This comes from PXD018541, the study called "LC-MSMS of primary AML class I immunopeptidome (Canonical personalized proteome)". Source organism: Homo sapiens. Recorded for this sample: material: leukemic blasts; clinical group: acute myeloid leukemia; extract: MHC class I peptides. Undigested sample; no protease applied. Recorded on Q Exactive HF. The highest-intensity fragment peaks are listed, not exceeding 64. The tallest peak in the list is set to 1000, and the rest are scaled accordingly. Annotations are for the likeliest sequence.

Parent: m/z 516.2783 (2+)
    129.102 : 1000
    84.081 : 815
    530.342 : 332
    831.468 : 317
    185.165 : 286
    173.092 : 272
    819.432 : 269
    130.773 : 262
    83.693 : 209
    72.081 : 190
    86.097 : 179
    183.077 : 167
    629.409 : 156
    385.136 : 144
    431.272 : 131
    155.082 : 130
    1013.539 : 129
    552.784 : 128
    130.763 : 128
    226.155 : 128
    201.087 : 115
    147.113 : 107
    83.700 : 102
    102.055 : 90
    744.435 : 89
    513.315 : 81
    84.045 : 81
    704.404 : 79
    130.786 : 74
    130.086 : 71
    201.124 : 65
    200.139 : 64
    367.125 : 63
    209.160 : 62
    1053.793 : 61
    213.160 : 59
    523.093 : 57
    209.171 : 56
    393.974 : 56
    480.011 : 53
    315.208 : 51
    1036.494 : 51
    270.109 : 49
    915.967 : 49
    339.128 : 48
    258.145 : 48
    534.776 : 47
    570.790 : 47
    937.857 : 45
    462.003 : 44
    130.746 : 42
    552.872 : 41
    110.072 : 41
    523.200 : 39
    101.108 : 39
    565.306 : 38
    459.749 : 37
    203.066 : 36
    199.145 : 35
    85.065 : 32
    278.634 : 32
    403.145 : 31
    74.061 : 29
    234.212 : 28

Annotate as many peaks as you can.
y1: 147.113
y3: 431.272
y4: 530.342
y5: 629.409
y5^2: 315.208
y6: 744.435
y7: 831.468
b2: 201.087
b4: 403.145
y1-H2O: 129.102
y1-NH3: 130.086
y2-NH3: 258.145
y4-NH3: 513.315
b2-H2O: 183.077
b3-H2O: 270.109
b4-H2O: 385.136
a1: 102.055
a2: 173.092
immonium V: 72.081
immonium E-H2O: 84.045
immonium K-NH3: 84.081
immonium K: 101.108

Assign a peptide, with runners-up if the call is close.
EASDVVRQK, 99%

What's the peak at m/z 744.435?
The signal at m/z 744.435 is annotated y6: the last 6 residues (DVVRQK), charge 1+.

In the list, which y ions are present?
y1, y3, y4, y5, y6 and y7.